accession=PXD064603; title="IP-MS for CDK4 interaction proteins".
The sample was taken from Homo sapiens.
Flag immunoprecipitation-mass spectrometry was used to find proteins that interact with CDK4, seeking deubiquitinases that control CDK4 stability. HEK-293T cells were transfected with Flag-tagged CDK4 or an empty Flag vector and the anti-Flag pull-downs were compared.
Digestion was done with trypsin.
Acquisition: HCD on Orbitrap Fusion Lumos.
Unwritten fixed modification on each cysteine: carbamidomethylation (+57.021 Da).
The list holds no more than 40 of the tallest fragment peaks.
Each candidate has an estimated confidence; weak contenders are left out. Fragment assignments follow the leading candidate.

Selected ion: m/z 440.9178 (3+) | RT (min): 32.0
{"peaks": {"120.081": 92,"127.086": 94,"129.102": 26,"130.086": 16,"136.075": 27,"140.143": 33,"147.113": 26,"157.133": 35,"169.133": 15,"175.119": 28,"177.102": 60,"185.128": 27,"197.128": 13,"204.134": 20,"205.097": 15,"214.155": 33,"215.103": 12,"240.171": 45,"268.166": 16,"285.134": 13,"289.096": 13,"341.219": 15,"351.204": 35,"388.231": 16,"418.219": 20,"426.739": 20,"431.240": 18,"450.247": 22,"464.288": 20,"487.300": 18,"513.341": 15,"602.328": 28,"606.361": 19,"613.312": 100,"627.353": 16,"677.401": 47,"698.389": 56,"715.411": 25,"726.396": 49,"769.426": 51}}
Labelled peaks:
imm. F 120.081
y1-18 129.102
y1 147.113
y3^2+ 204.134
y5 606.361
y1-17 130.086
y4^2+ 268.166
b3 341.219
Match: QVLTICAQFLK
Estimated probability: 95%
Could also be: nothing close
Modifications: only the fixed ones
Calculated mass: 1319.7271 Da
Intensity explained: 19%
Bond coverage: 5 of 10
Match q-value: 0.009
Source protein: Isoform 2 of Protein MROH8 (MROH8, Q9H579-2)
Taxon: Homo sapiens
Measured neutral mass: 1319.732 Da
Stretches of unproven order: Q1-L3, T4-C6, F9-L10